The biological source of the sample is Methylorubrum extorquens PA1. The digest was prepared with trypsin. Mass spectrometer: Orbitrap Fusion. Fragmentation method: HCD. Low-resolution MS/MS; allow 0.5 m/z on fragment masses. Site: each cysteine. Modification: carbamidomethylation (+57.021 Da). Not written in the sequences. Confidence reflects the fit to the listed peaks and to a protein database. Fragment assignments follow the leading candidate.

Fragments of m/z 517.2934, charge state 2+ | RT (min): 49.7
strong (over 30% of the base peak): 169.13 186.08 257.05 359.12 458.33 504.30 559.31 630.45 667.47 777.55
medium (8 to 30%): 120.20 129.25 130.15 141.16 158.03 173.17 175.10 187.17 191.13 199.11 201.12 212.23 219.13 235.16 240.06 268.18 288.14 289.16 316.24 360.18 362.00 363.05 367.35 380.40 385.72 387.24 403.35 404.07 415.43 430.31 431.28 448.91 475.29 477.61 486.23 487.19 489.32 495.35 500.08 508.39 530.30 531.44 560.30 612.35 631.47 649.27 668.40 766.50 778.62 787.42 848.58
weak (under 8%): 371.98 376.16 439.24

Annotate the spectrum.
630.45 is y6; 186.08 is b2; 777.55 is y7; 559.31 is y5; 257.05 is b3; 169.13 is b2-NH3; 458.33 is y4; 848.58 is y8; 240.06 is b3-NH3; 175.10 is y1; 288.14 is y2; 475.29 is b5; 387.24 is y3 or b4-NH3; 120.20 is immonium F; 631.47 is y6 M+1; 404.07 is b4; 158.03 is a2 or y1-NH3; 560.30 is y5 M+1; 778.62 is y7 M+1; 508.39 is precursor-H2O^2+; 376.16 is a4

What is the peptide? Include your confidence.
ANAFATAVLR, 0.99

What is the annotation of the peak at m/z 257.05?
m/z 257.05 = b3; the first 3 residues (ANA), charge 1+.

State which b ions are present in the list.
b2, b3, b4 and b5.

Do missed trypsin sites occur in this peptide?
No missed sites.

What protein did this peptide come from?
Uncharacterized protein (KEC54_13575, A0AAX3WQ27), residues 54 to 63 (shared; other genes: 9).